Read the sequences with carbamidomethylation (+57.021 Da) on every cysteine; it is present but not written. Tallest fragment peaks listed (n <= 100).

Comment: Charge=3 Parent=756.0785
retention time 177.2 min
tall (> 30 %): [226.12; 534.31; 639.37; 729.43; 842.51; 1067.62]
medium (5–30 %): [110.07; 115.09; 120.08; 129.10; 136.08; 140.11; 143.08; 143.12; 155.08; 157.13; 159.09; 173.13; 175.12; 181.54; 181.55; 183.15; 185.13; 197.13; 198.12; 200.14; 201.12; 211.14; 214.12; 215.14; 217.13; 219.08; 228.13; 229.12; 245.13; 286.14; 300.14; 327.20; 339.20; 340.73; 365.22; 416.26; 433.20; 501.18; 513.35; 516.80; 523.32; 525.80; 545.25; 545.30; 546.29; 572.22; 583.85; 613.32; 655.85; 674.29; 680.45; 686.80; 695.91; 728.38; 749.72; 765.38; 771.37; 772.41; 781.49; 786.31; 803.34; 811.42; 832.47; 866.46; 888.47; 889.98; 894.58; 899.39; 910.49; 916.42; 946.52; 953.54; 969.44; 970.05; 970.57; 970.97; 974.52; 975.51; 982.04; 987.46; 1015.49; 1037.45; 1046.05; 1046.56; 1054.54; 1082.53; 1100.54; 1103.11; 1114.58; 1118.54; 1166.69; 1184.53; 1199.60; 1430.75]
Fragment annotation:
y8+ 1067.62
y8++ 534.31
y6+ 842.51
y5+ 729.43
internal PQ 226.12
internal PFWNEE 803.34
Imm-F 120.08
y4+ 545.30
y1+ 175.12
y14-H2O++ 910.49
b8-H2O+ 969.44
a2+ 157.13
y3+ 416.26
y7+ 970.57
b9-H2O+ 1082.53
b8+ 987.46
internal PFWNE 674.29
internal PQI 339.20
y11-H2O++ 695.91
b17++ 1046.56
Imm-W 159.09
b2+ 185.13
internal VP 197.13
internal PF-CO 217.13
b10+ 1199.60
b9+ 1100.54
internal PQIK(prop) 523.32
internal PFWN 545.25
internal PF 245.13
y9+ 1166.69
y8-NH3++ 525.80
y9++ 583.85
internal LP-CO 183.15
y5++ 365.22
y7-NH3+ 953.54
internal PQ-CO 198.12
internal LP 211.14
Sequences that fit:
- ALPFWNEEIVPQIK(prop)EGK(prop)R | 0.90
Modified residues: propionylation on K14 and propionylation on K17 | Calculated monoisotopic mass: 2265.2158 Da | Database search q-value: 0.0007 | Measured neutral mass: 2265.214 Da | Order not fixed by the main ion series: A1-L2, P3-E8, G16-K17

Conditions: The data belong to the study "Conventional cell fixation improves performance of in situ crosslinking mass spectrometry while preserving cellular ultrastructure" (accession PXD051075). The study's record names Escherichia coli and Homo sapiens. Sample details: strain: A549; material: cells; treatment: no fixation; dose: 1 mM labeling reagent; time: 30 min labeling; medium: Ham's F-12K with 10% FBS. Protein digestion was performed with trypsin. Measured on Orbitrap Eclipse (HCD).